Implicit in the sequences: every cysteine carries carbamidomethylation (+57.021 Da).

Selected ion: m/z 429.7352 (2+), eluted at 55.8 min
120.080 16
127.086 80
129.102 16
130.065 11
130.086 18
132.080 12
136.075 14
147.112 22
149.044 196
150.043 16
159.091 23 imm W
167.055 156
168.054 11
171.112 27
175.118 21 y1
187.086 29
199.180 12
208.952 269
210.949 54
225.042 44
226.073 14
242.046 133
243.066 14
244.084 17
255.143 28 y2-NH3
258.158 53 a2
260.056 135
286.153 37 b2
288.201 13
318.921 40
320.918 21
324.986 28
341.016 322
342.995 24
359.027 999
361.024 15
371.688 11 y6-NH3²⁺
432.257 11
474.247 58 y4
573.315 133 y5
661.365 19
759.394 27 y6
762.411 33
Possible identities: {"VWVAMPR": 0.90}
Modified residues: none | Theoretical neutral mass: 857.4582 Da | Matched intensity: 12% | Bond coverage: 4 of 6 | Protein: Striated muscle-specific serine/threonine-protein kinase (Speg, Q62407) | Position in protein: 1909-1915 | Order taken from the database: A4-P6

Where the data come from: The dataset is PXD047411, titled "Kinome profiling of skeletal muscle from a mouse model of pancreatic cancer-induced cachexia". The sample originates from Mus musculus. Conditions of this sample: strain: C57BL/6J; material: quadriceps muscle; extract: multiplexed kinase inhibitor bead enrichment. Digestion: trypsin. Acquired on Q Exactive HF with HCD.